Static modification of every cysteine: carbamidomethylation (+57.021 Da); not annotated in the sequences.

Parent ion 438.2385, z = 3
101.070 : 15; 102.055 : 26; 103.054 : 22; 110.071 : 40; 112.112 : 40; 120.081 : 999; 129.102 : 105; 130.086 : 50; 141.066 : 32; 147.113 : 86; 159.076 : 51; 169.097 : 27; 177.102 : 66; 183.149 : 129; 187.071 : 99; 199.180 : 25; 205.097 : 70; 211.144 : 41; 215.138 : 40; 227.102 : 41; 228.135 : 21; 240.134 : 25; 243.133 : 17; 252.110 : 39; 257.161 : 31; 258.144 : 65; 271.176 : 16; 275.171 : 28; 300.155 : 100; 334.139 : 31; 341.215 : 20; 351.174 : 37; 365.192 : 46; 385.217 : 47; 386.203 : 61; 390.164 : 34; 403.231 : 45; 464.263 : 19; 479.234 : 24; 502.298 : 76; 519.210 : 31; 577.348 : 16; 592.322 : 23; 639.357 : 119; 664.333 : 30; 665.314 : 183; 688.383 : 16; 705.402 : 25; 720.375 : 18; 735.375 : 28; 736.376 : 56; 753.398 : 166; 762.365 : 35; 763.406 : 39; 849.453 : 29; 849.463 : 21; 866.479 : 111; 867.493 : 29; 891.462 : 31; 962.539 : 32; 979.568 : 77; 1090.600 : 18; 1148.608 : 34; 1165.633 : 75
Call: FGELLNHVQQK 99%
Molecular formula: C59H93N17O17 | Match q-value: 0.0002 | Measured neutral mass: 1311.694 Da | Order not shown by the fragments: none
Peak labels:
imm. Q: 101.07
imm. E: 102.06
imm. H: 110.07
imm. F: 120.08
y1-H2O: 129.10
y1-NH3: 130.09
y1: 147.11
int GE-CO: 159.08
a2: 177.10
int GE: 187.07
b2: 205.10
int EL-CO: 215.14
int LN: 228.14
int EL: 243.13
int NH: 252.11
y2-H2O: 257.16
y2-NH3: 258.14
y2: 275.17
int GEL: 300.16
b3: 334.14
int NHV: 351.17
int LNH: 365.19
y3-H2O: 385.22
y3-NH3: 386.20
y3: 403.23
int LNHV: 464.26
int NHVQ: 479.23
y4: 502.30
y5: 639.36
y6-NH3: 736.38
y6: 753.40
y7-NH3: 849.45
y7: 866.48
y8-NH3: 962.54
y8: 979.57
y9-H2O: 1090.60
y10-NH3: 1148.61
y10: 1165.63

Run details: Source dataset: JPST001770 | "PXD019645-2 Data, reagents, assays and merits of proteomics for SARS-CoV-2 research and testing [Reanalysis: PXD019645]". Proteins were digested with trypsin. For these measurements the instrument was Orbitrap Fusion Lumos.